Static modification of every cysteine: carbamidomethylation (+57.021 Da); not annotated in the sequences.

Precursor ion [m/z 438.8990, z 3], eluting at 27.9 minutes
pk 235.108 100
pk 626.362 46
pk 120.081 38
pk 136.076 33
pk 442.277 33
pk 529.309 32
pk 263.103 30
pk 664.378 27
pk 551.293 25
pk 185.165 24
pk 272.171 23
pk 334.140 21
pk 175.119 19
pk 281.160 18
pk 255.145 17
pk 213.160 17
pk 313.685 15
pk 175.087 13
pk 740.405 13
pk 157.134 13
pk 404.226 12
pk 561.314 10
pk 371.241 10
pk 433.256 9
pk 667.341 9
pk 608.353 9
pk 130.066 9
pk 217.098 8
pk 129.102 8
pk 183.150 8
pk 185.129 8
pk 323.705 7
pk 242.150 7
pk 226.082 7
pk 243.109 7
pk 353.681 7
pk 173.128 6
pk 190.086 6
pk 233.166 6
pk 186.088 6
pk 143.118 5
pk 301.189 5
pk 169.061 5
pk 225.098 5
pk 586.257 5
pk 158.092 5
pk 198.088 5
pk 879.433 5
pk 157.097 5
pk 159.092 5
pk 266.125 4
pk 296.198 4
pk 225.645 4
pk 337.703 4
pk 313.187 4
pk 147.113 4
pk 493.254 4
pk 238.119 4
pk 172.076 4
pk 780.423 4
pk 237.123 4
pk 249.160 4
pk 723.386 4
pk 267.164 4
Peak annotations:
y1	175.119
y2	272.171
y3	371.241
y4	442.277
y5	529.309
y6	626.362
y6^2	313.685
y7	740.405
b2	263.103
b3	334.140
y1-17	158.092
y2-17	255.145
y6-18	608.353
a2	235.108
int AL-28	157.134
int AL	185.129
int LQ	242.150
int QN	243.109
int ALQ	313.187
imm F	120.081
Sequence: DFALQNPSAVPR - near certain, 99%
Calculated monoisotopic mass: 1313.6728 Da
Error: +1.8 ppm
Bond coverage: 9 of 11

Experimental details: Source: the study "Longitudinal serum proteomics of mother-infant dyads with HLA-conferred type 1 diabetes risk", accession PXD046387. Organism of origin: Homo sapiens. The sample: material: serum; clinical group: HLA-conferred type 1 diabetes risk; time: time of delivery. Digestion: trypsin. Spectra from Q Exactive HF, fragmentation method HCD.